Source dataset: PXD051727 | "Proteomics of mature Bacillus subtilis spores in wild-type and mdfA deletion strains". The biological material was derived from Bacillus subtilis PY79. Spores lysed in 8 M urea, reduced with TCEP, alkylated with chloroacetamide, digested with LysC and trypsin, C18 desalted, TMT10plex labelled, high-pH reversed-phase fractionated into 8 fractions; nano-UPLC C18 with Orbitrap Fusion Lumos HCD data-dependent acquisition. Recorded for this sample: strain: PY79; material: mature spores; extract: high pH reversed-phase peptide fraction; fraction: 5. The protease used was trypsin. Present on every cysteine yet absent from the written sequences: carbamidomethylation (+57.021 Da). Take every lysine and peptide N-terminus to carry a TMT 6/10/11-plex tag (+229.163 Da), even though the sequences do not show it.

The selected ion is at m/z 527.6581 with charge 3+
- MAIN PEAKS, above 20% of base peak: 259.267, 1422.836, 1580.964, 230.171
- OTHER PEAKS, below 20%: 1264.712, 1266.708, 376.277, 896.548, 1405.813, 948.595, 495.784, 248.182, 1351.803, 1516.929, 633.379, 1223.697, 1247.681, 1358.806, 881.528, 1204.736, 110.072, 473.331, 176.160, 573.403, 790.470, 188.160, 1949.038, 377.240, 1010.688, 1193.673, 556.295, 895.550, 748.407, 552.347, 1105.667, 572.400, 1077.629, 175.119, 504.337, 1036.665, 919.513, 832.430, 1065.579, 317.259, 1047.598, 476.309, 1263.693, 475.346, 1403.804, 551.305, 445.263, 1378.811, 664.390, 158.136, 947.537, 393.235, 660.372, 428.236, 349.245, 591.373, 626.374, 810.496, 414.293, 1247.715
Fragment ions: [(376.277, "y1 +K"), (504.337, "y2 +Q"), (633.379, "y3 +E"), (748.407, "y4 +D"), (1105.667, "y5 +K"), (1204.736, "y6 +V"), (377.240, "b1 +F"), (476.309, "b2 +V"), (948.595, "b4 +KD"), (1077.629, "b5 +E"), (349.245, "a1"), (1580.964, "prec"), (230.171, "whole tag")]
Putative peptide: FVKDEQK (0.90)
PTMs: only the fixed ones
Chemical formula: C64[13C]12H124N13[15N]3O19
Precursor error: -1.1 ppm
Share of listed intensity explained: 28%
Bond coverage: 6 of 6
From protein: Teichoic acid D-alanyltransferase (dltB, P39580)
Protein positions: 170-176
Species: Bacillus subtilis
Precursor neutral mass: 1579.952 Da
Order not fixed by the main ion series: none